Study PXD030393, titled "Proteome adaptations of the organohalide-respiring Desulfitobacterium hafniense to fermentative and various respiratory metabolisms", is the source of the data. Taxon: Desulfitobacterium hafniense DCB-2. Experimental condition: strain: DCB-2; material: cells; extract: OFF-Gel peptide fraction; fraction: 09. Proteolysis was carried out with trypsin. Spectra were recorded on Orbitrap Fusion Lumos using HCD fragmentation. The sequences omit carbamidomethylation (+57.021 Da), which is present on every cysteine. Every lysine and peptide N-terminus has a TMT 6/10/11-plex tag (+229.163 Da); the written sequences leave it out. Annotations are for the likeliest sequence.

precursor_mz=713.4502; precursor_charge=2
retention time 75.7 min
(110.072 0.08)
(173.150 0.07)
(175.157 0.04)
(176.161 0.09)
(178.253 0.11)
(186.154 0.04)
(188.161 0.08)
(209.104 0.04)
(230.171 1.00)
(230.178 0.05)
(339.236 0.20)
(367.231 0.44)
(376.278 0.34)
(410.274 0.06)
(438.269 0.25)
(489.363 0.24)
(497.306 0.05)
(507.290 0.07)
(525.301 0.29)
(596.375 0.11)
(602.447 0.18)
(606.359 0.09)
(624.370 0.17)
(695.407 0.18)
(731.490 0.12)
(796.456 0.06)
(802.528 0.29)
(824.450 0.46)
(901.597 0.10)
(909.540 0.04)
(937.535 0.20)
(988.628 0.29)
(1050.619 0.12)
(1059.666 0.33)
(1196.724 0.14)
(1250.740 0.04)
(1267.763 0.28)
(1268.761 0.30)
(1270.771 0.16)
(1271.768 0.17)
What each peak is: 230.171 (whole tag) | 824.450 (b6) | 367.231 (b1) | 376.278 (y1) | 1059.666 (y8) | 802.528 (y5) | 525.301 (b3) | 988.628 (y7) | 438.269 (b2) | 489.363 (y2) | 339.236 (a1) | 937.535 (b7) | 695.407 (b5) | 602.447 (y3) | 624.370 (b4) | 1050.619 (b8) | 731.490 (y4) | 596.375 (a4) | 901.597 (y6) | 606.359 (b4-H2O) | 110.072 (H immonium) | 507.290 (b3-H2O) | 410.274 (a2) | 796.456 (a6) | 497.306 (a3) | 909.540 (a7)
Proposed peptide: HASVAEILK
ID confidence: confident
Lower-ranked matches: none in contention
Molecular formula: C59[13C]8H114N14[15N]2O17 | Monoisotopic mass: 1424.8757 Da | Precursor mass error: +7.1 ppm | Intensity explained: 78%